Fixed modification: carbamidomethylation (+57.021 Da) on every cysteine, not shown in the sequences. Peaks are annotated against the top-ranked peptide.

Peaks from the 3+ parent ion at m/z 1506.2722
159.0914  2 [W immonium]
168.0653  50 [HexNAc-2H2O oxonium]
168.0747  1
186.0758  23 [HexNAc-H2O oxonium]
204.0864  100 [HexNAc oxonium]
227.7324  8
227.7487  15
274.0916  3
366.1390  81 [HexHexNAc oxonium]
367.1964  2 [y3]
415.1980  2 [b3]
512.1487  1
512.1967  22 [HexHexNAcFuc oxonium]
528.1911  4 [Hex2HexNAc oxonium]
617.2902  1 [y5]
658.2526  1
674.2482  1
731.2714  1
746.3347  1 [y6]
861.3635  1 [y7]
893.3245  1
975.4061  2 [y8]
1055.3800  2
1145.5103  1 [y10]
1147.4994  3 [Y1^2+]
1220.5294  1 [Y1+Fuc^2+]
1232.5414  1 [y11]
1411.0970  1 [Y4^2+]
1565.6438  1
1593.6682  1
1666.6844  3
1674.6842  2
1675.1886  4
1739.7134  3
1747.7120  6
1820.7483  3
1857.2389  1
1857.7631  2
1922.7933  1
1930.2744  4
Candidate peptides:
1) LDWLGNCSGLNDESYGYK carrying about 2426 Da of N-glycan of unsettled composition	0.90

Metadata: Digestion of the proteins employed trypsin. These are HCD spectra.